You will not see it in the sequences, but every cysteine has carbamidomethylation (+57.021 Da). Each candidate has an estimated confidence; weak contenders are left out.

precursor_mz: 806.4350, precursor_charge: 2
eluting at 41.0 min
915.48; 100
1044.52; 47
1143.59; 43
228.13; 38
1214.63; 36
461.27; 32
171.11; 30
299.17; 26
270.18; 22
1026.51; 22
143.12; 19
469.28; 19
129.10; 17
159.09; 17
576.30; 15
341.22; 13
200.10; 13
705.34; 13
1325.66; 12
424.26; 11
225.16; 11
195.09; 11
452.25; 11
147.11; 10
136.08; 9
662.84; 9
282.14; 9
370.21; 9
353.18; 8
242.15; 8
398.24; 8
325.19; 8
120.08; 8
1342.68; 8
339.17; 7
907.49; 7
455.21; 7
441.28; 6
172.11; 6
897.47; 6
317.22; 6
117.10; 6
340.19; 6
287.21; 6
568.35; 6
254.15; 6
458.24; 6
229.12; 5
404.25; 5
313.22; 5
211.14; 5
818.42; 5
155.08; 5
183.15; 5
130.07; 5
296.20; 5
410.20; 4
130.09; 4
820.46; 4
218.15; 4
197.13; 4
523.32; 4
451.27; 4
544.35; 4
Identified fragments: 147.11 (y1 +K), 317.22 (y3 +GL), 404.25 (y4 +S), 461.27 (y5 +G), 576.30 (y6 +D), 705.34 (y7 +E), 818.42 (y8 +L), 915.48 (y9 +P), 458.24 (y9^2), 1044.52 (y10 +E), 1143.59 (y11 +V), 1214.63 (y12 +A), 1342.68 (y13 +Q), 171.11 (b2 +GL), 270.18 (b3 +V), 398.24 (b4 +Q), 469.28 (b5 +A), 568.35 (b6 +V), 129.10 (y1-H2O), 130.09 (y1-NH3), 897.47 (y9-H2O), 1026.51 (y10-H2O), 1325.66 (y13-NH3), 662.84 (y13-H2O^2), 451.27 (b5-H2O), 452.25 (b5-NH3), 143.12 (a2), 441.28 (a5), 172.11 (int QA-CO), 183.15 (int PL-CO), 200.10 (int QA), 211.14 (int PL), 228.13 (int VQ), 229.12 (int VE), 299.17 (int VQA), 340.19 (int EPL), 341.22 (int LVQ), 455.21 (int PLED)
Best hit: GLVQAVEPLEDGSGLK (confidence 0.99)
Modifications: none
Mass error: +2.4 ppm
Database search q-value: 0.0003
Organism: Acetivibrio thermocellus
Measured neutral mass: 1610.855 Da
Order taken from the database: G1-L2, G14-L15

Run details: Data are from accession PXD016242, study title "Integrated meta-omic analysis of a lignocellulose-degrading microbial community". Recorded for this sample: organism: SEM1b microbial consortium (Ruminiclostridium thermocellum, Coprothermobacter proteolyticus, Methanothermobacter thermautotrophicus and others); material: cells from culture; medium: spruce cellulose medium; time: 23 h. Proteolysis was carried out with trypsin. Note that the data were acquired on Q Exactive with HCD fragmentation.